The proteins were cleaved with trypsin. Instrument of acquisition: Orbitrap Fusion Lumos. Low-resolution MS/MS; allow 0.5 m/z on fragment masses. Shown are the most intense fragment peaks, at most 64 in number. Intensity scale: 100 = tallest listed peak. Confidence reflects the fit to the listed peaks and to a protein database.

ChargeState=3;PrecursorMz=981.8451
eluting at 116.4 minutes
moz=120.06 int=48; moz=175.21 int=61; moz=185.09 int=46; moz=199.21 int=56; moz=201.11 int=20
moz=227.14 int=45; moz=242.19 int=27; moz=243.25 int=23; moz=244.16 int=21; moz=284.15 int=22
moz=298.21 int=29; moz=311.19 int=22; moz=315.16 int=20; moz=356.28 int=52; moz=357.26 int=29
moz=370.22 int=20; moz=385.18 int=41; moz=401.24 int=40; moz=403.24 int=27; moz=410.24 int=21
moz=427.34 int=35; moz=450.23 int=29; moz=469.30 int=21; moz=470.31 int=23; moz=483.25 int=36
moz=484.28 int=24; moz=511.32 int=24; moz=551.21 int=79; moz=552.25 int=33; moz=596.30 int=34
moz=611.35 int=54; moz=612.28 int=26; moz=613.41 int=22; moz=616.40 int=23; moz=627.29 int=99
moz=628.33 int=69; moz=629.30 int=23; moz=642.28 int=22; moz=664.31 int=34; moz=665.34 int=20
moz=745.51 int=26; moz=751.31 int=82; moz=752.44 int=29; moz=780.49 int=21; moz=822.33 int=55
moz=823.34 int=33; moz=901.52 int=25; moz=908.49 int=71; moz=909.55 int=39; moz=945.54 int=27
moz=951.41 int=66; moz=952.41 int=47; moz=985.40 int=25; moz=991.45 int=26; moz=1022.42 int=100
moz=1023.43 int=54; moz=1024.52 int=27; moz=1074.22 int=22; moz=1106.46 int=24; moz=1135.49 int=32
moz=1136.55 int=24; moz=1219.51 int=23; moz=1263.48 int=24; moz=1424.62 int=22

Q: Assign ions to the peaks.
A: y1 +R (175.21) | y3 +C[Carbamidomethyl]D (450.23) | y4 +T (551.21) | y5 +L (664.31) | y6 +S (751.31) | y7 +A (822.33) | y8 +E (951.41) | y9 +A (1022.42) | y10 +L (1135.49) | y12 +GA (1263.48) | b2 +LA (185.09) | b3 +L (298.21) | b8 (780.49) | b9 +Q (908.49) | immonium F (120.06) | y4 isotope (552.25) | y6 isotope (752.44) | y7 isotope (823.34) | b9 isotope (909.55) | y8 isotope (952.41) | y9 isotope (1023.43) | y10 isotope (1136.55)

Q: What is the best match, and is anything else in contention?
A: LALPSANLQPGFTLSGLGALAEASLTC[Carbamidomethyl]DR (confidence 99%)

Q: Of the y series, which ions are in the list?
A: y1, y3, y4, y5, y6, y7, y8, y9, y10 and y12.

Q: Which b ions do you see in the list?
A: b2, b3, b8 and b9.

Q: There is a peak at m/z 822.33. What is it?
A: Identity of m/z 822.33: y7 - the last 7 residues (ASLTCDR), charge 1+.